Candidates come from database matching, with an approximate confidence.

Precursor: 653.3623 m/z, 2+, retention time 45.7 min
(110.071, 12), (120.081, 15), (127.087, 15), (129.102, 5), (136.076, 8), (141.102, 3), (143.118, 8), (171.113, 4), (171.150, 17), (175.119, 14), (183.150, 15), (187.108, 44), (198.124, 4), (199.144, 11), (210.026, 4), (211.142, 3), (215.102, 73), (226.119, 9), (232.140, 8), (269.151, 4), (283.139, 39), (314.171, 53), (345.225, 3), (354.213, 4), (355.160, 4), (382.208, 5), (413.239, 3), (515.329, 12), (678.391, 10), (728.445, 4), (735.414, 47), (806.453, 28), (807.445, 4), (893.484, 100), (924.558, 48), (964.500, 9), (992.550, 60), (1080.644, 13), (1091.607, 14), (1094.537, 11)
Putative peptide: DVVVSAGYAVLGR
Confidence: 0.99
Modifications: none
Monoisotopic mass: 1304.7089 Da
Error: +0.9 ppm
Explained intensity: 67%
Backbone bonds with an ion: 10 of 12
Protein match: Molybdenum ABC transporter ATPase (RAM_08190, A0A9R0NT07)
Position in protein: 109-121
Species: Amycolatopsis mediterranei
Observed mass: 1304.710 Da
Order not fixed by the main ion series: D1-V2, A9-V10
Annotation: imm Y = 136.08, int AV-CO = 143.12, int AV = 171.11, int VV-CO = 171.15, y1 = 175.12, a2 = 187.11, int VV = 199.14, b2 = 215.10, y2 = 232.14, b3 = 314.17, y3 = 345.23, b4 = 413.24, y5 = 515.33, y6 = 678.39, y7 = 735.41, y8 = 806.45, y9 = 893.48, y10 = 992.55

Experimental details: Sample organism: Amycolatopsis mediterranei S699. Recorded for this sample: material: cells. Proteins were digested with trypsin. Spectrometer: Q Exactive.